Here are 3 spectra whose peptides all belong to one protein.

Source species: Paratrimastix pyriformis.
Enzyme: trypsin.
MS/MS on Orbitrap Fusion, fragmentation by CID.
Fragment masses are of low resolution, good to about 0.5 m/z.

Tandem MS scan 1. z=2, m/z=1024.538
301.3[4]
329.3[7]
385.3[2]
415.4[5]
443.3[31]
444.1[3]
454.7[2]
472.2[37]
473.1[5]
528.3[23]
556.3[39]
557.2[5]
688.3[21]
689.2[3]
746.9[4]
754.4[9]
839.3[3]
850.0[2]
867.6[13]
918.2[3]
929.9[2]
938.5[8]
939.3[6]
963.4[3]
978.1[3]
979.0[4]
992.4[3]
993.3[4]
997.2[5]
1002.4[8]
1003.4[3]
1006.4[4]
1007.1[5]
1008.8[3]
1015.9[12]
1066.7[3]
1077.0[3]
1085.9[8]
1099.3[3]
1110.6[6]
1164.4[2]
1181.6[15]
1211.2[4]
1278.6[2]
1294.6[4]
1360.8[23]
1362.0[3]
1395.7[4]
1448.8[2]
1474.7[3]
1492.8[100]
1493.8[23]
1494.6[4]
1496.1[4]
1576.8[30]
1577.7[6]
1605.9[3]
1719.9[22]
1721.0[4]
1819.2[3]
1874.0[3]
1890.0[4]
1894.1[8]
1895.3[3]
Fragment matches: 385.3 -> y3 +PLR, 472.2 -> y4 +S, 688.3 -> y6 +TD, 963.4 -> y8 +C(cam)D, 1110.6 -> y9 +F, 1181.6 -> y10 +A, 1294.6 -> y11 +I, 1395.7 -> y12 +T, 1492.8 -> y13 +P, 746.9 -> y13++, 1605.9 -> y14 +I, 1719.9 -> y15 +N, 329.3 -> b1 +(tmt)-V, 443.3 -> b2 +N, 556.3 -> b3 +I, 754.4 -> b5 +PT, 867.6 -> b6 +I, 938.5 -> b7 +A, 1085.9 -> b8 +F, 1360.8 -> b10 +C(cam)D, 1576.8 -> b12 +TD, 1874.0 -> b15 +SPL, 1164.4 -> y10-NH3, 1474.7 -> y13-H2O, 301.3 -> a1, 415.4 -> a2, 528.3 -> a3, 1015.9 -> parent-H2O++, 444.1 -> b2 iso1, 473.1 -> y4 iso1, 557.2 -> b3 iso1, 689.2 -> y6 iso1, 939.3 -> b7 iso1, 1493.8 -> y13 iso1, 1577.7 -> b12 iso1, 1721.0 -> y15 iso1
Candidates, best first:
- (tmt)-VNIPTIAFC(cam)DTDSPLR (prob. 99%)

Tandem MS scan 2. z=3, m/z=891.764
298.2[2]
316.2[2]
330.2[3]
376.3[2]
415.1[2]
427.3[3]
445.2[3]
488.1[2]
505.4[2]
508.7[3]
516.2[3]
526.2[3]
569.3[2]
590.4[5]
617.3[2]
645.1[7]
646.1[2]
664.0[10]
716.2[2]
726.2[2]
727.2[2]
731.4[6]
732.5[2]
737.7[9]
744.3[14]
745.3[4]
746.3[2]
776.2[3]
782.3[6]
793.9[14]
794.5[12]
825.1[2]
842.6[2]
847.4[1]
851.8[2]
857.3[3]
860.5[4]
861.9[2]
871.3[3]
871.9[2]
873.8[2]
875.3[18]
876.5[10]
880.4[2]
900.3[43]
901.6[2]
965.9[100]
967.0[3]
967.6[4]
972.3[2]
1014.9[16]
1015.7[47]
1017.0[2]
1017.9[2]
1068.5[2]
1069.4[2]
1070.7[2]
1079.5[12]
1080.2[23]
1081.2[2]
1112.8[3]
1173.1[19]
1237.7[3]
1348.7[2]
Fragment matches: 505.4 -> y2 +EK(tmt), 731.4 -> y4 +PE, 860.5 -> y5 +E, 590.4 -> y7++ +YR, 664.0 -> y8++ +F, 737.7 -> y9++ +F, 793.9 -> y10++ +L, 900.3 -> y12++ +PD, 965.9 -> y13++ +M, 1014.9 -> y14++ +V, 1079.5 -> y15++ +E, 1173.1 -> y16++ +W, 330.2 -> b3 +AEE, 516.2 -> b4 +W, 645.1 -> b5 +E, 744.3 -> b6 +V, 875.3 -> b7 +M, 857.3 -> b7-H2O, 1069.4 -> b9-H2O, 646.1 -> b5 iso1, 732.5 -> y4 iso1, 745.3 -> b6 iso1, 876.5 -> b7 iso1
Candidates, best first:
- AEEWEVMPDLFFYREPEEK(tmt) (prob. 99%)

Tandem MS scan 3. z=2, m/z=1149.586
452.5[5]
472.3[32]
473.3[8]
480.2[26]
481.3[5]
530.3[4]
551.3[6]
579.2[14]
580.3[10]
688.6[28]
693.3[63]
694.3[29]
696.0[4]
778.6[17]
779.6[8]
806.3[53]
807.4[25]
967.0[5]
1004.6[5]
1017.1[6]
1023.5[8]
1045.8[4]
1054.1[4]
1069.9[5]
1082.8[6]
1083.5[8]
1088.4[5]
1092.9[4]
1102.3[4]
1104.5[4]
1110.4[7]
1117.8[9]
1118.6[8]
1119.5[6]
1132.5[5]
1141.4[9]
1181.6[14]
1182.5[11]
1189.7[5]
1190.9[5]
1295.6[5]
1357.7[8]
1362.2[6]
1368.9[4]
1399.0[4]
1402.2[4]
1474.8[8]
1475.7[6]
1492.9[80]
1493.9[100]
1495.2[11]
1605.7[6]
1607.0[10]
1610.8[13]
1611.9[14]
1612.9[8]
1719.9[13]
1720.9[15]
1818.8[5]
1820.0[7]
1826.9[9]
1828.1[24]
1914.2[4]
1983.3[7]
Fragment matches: 472.3 -> y4, 688.6 -> y6 +TD, 1110.4 -> y9 +FC(cam)D, 1181.6 -> y10 +A, 1492.9 -> y13 +PTI, 1605.7 -> y14 +I, 1719.9 -> y15 +N, 1818.8 -> y16 +V, 480.2 -> b2 +(tmt)-SY, 579.2 -> b3 +V, 693.3 -> b4 +N, 806.3 -> b5 +I, 1004.6 -> b7 +PT, 1117.8 -> b8 +I, 1610.8 -> b12, 1826.9 -> b14 +TD, 1914.2 -> b15 +S, 1474.8 -> y13-H2O, 551.3 -> a3, 778.6 -> a5, 1141.4 -> parent-NH3++, 473.3 -> y4 iso1, 481.3 -> b2 iso1, 694.3 -> b4 iso1, 807.4 -> b5 iso1, 1182.5 -> y10 iso1, 1611.9 -> b12 iso1, 1720.9 -> y15 iso1
Candidates, best first:
- (tmt)-SYVNIPTIAFC(cam)DTDSPLR (prob. 99%)

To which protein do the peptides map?
Small ribosomal subunit protein uS2 (PAPYR_6278, A0ABQ8UFG5).

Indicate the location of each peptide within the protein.
SYVNIPTIAFCDTDSPLR (449-466), VNIPTIAFCDTDSPLR (451-466), AEEWEVMPDLFFYREPEEK (503-521).

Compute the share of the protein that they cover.
6% coverage, from 37 of 589 residues.